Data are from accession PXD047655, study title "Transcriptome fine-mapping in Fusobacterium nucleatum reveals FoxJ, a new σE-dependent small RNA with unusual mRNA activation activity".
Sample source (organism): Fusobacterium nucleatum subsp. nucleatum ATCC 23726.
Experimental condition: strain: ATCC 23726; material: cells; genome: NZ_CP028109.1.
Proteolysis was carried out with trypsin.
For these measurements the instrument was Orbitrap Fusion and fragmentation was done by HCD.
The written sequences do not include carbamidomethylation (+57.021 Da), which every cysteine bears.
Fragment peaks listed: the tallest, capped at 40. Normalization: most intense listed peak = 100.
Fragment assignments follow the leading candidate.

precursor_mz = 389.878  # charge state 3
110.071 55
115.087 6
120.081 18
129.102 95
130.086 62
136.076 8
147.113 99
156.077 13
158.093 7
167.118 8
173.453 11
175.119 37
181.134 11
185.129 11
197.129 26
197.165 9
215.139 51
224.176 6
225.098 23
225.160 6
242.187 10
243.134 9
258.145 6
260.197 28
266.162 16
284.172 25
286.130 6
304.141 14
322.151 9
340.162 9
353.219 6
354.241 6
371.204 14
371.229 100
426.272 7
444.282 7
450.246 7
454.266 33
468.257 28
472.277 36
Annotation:
147.113 y1 +K
284.172 y2 +H
371.204 y3 +S
468.257 y4 +P
242.187 b2 +KL
371.229 b3 +E
472.277 b4 +T
129.102 y1-H2O
130.086 y1-NH3
266.162 y2-H2O
450.246 y4-H2O
340.162 y6-NH3^2
224.176 b2-H2O
225.160 b2-NH3
353.219 b3-H2O
454.266 b4-H2O
444.282 a4
215.139 int. LE-CO
225.098 int. SH
243.134 int. LE
304.141 int. PSH-H2O
322.151 int. PSH
110.071 imm H
ID: KLETPMPSHK (0.99)
Modifications: none | Formula: C51H86N14O15S | Calculated monoisotopic mass: 1166.6118 Da | Explained intensity: 77% | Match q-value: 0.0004 | Measured neutral mass: 1166.612 Da | Order not shown by the fragments: K1-L2, P5-M6